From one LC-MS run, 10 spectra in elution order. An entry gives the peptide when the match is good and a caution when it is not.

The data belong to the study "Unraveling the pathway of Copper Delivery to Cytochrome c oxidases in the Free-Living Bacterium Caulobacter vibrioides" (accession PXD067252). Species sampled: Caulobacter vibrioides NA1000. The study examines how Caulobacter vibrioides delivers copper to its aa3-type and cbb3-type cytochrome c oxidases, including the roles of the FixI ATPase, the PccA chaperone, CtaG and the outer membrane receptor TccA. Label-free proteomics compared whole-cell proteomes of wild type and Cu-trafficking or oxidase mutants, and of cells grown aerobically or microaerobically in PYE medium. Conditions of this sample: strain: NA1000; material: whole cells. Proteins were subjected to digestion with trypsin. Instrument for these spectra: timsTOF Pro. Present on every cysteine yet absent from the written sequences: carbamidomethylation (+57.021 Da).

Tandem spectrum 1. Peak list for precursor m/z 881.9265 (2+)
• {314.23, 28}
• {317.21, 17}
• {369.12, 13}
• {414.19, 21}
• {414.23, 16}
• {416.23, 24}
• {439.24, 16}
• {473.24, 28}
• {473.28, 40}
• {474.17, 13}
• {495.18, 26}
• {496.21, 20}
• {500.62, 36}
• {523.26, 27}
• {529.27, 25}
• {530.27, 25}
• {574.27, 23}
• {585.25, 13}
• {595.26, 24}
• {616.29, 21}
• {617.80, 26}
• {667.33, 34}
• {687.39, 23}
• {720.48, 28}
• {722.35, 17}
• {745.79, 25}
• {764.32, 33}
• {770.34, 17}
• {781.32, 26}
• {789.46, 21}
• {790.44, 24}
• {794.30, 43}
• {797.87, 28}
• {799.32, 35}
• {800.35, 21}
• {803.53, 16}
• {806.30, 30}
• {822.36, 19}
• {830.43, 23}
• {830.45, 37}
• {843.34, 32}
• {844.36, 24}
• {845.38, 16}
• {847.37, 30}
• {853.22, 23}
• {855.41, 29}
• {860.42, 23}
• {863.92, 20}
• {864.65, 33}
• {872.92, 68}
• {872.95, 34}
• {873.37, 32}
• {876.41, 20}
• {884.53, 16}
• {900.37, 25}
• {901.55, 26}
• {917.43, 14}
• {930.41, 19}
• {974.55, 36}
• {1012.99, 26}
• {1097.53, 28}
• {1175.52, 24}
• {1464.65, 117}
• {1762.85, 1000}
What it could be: {"GLKN(+0.98)DHTDGHVDNLAR": 0.65, "something unlisted": 0.35}
Peak assignments: 473.28 (y4), 687.39 (y6 +VD), 1097.53 (y10), 617.80 (y11++ +H), 1464.65 (y13 +N(+0.98)D), 414.23 (b4), 529.27 (b5 +D), 1175.52 (b11), 872.92 (parent-H2O++), 1762.85 (parent)

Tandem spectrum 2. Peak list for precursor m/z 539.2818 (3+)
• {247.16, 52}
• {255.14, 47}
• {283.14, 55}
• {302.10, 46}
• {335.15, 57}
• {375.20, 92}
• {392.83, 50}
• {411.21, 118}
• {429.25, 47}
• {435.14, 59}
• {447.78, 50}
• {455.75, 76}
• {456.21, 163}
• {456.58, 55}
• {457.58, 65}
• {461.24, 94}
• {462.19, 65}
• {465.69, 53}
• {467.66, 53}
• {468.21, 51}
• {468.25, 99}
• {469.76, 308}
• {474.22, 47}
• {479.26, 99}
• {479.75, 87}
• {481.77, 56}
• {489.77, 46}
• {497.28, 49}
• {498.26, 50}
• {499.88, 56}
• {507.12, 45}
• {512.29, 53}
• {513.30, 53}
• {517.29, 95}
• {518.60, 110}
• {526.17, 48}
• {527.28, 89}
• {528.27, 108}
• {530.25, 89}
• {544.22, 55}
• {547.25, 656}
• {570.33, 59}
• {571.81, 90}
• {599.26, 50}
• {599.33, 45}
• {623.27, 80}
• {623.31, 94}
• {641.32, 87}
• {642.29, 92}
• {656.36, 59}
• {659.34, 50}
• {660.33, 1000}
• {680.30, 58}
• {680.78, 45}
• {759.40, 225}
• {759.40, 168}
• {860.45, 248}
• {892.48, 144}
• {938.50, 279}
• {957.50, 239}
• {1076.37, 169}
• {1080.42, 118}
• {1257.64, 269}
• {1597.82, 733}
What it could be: {"ETKN(+0.98)GKPTVLGDEAR": 0.98}
Mods: deamidation on N4 | Chemical formula: C67H114N20O26 | Error: +1.4 ppm | Intensity explained: 48% | Cleavages seen: 8 of 14
Peak assignments: 375.20 (y3 +EAR), 547.25 (y5 +GD), 660.33 (y6 +L), 759.40 (y7 +V), 860.45 (y8 +T), 957.50 (y9 +P), 479.26 (y9++), 571.81 (y11++ +GK), 1257.64 (y12 +N(+0.98)), 474.22 (b4), 659.34 (b6 +GK), 456.21 (b4-H2O), 641.32 (b6-H2O), 938.50 (b9-H2O), 469.76 (b9-H2O++), 429.25 (int KN(+0.98)GK)

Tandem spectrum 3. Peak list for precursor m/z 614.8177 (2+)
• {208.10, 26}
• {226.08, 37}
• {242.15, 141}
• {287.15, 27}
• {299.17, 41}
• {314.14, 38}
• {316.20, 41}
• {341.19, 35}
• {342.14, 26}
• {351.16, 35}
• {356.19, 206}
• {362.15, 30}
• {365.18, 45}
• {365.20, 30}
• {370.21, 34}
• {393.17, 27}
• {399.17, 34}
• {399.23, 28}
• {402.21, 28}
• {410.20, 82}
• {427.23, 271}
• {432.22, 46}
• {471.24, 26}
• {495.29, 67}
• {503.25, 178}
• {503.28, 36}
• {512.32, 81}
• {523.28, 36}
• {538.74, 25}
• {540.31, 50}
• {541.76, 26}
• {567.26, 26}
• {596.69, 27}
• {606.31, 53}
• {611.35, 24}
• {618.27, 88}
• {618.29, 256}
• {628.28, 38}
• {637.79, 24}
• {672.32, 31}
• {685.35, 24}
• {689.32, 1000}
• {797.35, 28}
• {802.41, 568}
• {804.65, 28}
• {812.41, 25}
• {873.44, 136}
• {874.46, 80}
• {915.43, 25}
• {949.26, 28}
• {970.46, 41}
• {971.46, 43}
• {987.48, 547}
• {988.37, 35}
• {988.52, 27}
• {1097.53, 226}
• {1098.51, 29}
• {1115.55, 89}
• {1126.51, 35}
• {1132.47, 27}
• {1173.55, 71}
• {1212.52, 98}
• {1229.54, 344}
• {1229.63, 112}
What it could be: {"LQNAIADAEQR": 0.99}
Mods: none | Chemical formula: C50H85N17O19 | Error: +0.1 ppm | Intensity explained: 69% | Cleavages seen: 8 of 10
Peak assignments: 432.22 (y3 +EQR), 503.25 (y4 +A), 618.29 (y5 +D), 689.32 (y6 +A), 802.41 (y7 +I), 873.44 (y8 +A), 987.48 (y9 +N), 1115.55 (y10 +Q), 242.15 (b2 +LQ), 356.19 (b3 +N), 427.23 (b4 +A), 540.31 (b5 +I), 611.35 (b6 +A), 970.46 (y9-NH3), 1097.53 (y10-H2O), 1098.51 (y10-NH3), 410.20 (b4-NH3), 523.28 (b5-NH3), 399.23 (a4), 606.31 (parent-NH3++), 299.17 (int NAI), 314.14 (int QNA), 370.21 (int NAIA), 971.46 (y9-NH3 isotope)

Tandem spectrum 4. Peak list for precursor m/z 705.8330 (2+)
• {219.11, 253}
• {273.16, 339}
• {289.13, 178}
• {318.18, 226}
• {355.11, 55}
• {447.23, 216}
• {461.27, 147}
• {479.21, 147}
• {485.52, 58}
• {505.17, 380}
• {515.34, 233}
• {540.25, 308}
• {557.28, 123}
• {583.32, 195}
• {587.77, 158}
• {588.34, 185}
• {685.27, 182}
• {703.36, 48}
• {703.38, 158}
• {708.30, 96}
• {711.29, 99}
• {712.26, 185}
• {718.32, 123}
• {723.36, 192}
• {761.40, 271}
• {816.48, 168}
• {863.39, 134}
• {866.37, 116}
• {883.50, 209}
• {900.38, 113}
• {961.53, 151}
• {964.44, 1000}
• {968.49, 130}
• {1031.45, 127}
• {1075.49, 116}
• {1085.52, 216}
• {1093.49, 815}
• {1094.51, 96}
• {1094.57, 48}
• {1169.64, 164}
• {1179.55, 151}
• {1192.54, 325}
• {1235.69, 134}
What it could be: {"AFVETCDQLAQ(+0.98)K": 0.55, "AFVETCDQ(+0.98)LAQK": 0.45}
Positional isomers that this scan does not fully resolve.
Peak assignments, taking the likeliest candidate: 588.34 (y5), 703.36 (y6 +D), 863.39 (y7 +C), 964.44 (y8 +T), 1093.49 (y9 +E), 1192.54 (y10 +V), 219.11 (b2 +AF), 318.18 (b3 +V), 447.23 (b4 +E), 708.30 (b6 +TC), 1075.49 (y9-H2O), 587.77 (y10-H2O++), 505.17 (int TCDQ)

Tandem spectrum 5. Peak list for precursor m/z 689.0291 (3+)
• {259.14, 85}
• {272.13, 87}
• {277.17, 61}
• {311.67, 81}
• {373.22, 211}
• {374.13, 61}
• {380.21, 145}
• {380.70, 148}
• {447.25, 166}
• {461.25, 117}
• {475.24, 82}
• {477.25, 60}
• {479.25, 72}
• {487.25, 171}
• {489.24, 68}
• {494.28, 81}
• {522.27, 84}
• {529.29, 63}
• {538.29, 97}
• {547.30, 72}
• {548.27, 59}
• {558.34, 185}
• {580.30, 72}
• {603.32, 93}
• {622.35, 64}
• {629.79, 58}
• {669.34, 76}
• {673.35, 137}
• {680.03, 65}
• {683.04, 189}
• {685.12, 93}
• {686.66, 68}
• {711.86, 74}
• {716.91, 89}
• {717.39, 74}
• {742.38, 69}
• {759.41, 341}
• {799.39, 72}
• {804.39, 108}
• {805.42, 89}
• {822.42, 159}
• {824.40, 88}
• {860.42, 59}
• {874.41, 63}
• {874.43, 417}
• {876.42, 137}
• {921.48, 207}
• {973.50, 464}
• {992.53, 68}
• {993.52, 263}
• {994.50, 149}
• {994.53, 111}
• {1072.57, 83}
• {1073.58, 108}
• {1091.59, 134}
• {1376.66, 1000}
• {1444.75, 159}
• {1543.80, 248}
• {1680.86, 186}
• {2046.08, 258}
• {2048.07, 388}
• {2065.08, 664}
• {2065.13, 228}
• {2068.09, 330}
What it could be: {"EAALHVSNVAVVDSNGKPTR at M+1": 0.85, "something unlisted": 0.15}
Mods: none | Chemical formula: C87H146N28O30 | Intensity explained: 34% | Cleavages seen: 10 of 19
Peak assignments: 373.22 (y3 +PTR), 558.34 (y5 +GK), 759.41 (y7 +SN), 380.21 (y7++), 874.43 (y8 +D), 973.50 (y9 +V), 487.25 (y9++), 1072.57 (y10 +V), 272.13 (b3 +EAA), 522.27 (b5 +LH), 822.42 (b8 +VSN), 921.48 (b9 +V), 461.25 (b9++), 992.53 (b10 +A), 1091.59 (b11 +V), 259.14 (y2-NH3), 742.38 (y7-NH3), 603.32 (b6-H2O), 804.39 (b8-H2O), 1073.58 (b11-H2O), 494.28 (a5)

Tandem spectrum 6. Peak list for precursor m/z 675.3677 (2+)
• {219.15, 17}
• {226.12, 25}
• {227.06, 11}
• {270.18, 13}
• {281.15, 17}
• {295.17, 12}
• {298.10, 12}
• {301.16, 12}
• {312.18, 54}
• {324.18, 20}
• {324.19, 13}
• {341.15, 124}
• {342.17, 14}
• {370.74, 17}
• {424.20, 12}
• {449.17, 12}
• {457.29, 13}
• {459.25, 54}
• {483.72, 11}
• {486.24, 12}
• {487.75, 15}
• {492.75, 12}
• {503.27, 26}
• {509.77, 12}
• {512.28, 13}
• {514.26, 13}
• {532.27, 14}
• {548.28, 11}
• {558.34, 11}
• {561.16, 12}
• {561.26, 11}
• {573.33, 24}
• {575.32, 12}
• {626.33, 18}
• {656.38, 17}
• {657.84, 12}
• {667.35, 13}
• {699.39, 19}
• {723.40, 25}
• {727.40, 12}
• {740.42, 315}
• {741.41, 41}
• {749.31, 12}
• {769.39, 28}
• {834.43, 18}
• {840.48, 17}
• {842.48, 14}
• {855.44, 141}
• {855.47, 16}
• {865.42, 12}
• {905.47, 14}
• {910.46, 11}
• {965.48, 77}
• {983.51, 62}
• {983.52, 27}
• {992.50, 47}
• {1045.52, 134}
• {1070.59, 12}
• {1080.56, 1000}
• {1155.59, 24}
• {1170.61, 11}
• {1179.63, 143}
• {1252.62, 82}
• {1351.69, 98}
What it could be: {"AVVPQDPALFHR": 0.99}
Mods: none | Chemical formula: C62H96N18O16 | Error: -3.2 ppm | Intensity explained: 65% | Cleavages seen: 7 of 11
Peak assignments: 312.18 (y2 +HR), 459.25 (y3 +F), 740.42 (y6 +PAL), 855.44 (y7 +D), 983.51 (y8 +Q), 1080.56 (y9 +P), 1179.63 (y10 +V), 270.18 (b3 +AVV), 626.33 (y5-NH3), 723.40 (y6-NH3), 965.48 (y8-H2O), 532.27 (y9-NH3++), 341.15 (int PQD)

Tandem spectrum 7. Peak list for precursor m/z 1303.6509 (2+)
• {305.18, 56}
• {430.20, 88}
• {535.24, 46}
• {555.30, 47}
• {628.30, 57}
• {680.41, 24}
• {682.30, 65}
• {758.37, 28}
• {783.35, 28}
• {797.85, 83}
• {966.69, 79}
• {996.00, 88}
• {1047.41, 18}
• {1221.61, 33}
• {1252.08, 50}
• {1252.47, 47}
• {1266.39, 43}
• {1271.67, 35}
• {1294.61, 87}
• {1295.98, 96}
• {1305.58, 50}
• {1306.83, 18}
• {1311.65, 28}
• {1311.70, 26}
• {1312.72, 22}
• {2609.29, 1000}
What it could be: {"VPPGGFIAM(+15.99)AQPLKDGQVTFDDGTK at M+1": 0.55, "something unlisted": 0.45}
Peak assignments: 305.18 (y3 +GTK), 535.24 (y5 +DD), 682.30 (y6 +F), 783.35 (y7 +T)

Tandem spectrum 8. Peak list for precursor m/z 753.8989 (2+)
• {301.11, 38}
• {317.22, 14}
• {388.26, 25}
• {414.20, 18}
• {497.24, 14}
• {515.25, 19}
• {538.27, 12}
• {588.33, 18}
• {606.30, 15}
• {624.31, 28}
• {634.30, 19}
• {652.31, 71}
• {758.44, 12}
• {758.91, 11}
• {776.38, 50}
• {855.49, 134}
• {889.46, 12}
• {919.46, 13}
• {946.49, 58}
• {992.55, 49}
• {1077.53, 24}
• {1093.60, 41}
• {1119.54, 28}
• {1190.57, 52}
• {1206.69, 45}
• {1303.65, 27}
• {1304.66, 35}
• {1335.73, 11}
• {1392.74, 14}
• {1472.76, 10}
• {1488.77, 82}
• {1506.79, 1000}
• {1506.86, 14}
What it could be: {"NGELTHPAVAEALGK": 0.99}
Mods: none | Chemical formula: C65H107N19O22 | Error: -0.4 ppm | Intensity explained: 86% | Cleavages seen: 11 of 14
Peak assignments: 317.22 (y3 +LGK), 388.26 (y4 +A), 588.33 (y6 +AE), 758.44 (y8 +AV), 855.49 (y9 +P), 992.55 (y10 +H), 1093.60 (y11 +T), 1206.69 (y12 +L), 1335.73 (y13 +E), 1392.74 (y14 +G), 301.11 (b3 +NGE), 414.20 (b4 +L), 515.25 (b5 +T), 652.31 (b6 +H), 919.46 (b9 +PAV), 1119.54 (b11 +AE), 1190.57 (b12 +A), 1303.65 (b13 +L), 497.24 (b5-H2O), 634.30 (b6-H2O), 624.31 (a6), 1506.79 (parent), 1304.66 (b13 isotope)

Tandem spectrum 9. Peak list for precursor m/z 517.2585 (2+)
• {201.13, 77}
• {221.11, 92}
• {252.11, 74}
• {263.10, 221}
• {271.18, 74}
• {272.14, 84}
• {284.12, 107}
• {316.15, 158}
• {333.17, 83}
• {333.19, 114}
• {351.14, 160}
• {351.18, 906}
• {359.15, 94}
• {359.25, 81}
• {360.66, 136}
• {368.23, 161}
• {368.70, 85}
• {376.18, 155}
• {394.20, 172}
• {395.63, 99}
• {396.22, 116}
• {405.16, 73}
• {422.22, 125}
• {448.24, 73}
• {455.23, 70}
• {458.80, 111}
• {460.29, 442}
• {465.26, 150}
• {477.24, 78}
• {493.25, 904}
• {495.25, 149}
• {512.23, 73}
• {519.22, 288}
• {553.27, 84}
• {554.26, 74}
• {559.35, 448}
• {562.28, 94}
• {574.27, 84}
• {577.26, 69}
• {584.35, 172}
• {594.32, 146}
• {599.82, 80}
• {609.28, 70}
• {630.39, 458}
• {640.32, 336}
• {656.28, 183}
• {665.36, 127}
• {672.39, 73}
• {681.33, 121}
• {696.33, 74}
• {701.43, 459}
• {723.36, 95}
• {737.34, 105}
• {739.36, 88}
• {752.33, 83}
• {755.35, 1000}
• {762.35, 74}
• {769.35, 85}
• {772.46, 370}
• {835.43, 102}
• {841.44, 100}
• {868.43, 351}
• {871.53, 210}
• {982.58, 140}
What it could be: {"VHNAAFDLF": 0.99}
Mods: none | Chemical formula: C49H68N12O13 | Error: -0.4 ppm | Intensity explained: 37% | Cleavages seen: 6 of 8
Peak assignments: 394.20 (y3 +DLF), 351.18 (b3 +VHN), 422.22 (b4 +A), 493.25 (b5 +A), 640.32 (b6 +F), 755.35 (b7 +D), 868.43 (b8 +L), 376.18 (y3-H2O), 333.17 (b3-H2O), 737.34 (b7-H2O), 465.26 (a5)

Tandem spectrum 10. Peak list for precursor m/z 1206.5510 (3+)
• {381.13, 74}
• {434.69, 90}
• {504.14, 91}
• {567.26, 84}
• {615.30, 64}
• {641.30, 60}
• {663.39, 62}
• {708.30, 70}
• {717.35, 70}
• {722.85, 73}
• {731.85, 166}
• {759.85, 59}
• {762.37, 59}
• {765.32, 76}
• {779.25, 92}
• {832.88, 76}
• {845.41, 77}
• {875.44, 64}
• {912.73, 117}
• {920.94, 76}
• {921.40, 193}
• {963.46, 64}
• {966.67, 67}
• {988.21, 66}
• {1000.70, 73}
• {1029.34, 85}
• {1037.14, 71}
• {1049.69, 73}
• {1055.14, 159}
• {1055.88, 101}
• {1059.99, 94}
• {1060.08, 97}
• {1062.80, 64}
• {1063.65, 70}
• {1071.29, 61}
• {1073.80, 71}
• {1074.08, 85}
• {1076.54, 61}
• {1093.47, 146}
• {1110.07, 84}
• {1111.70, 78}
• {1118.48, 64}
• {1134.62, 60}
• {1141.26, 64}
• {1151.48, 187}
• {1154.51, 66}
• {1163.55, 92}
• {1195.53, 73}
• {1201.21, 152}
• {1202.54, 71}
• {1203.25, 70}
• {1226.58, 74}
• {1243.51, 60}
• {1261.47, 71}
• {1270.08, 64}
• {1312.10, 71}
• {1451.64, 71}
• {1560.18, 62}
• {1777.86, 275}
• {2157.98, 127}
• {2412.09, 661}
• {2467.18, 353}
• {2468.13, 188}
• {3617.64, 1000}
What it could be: {"VTDAIDTFGGGTANLMNVCYGPLVN(+0.98)GNPNSPYCK": 0.45, "VTDAIDTFGGGTANLMNVCYGPLVNGN(+0.98)PNSPYCK": 0.05, "VTDAIDTFGGGTANLMNVCYGPLVNGNPN(+0.98)SPYCK": 0.05, "something unlisted": 0.45}
Positional isomers that this scan does not fully resolve.
Peak assignments, taking the likeliest candidate: 567.26 (y4), 1151.48 (y10), 2412.09 (y21), 1451.64 (y27++), 615.30 (b6), 1777.86 (b18), 2157.98 (b21 +CYG), 2467.18 (b24 +PLV), 1312.10 (y24-H2O++), 845.41 (b8-H2O), 3617.64 (parent)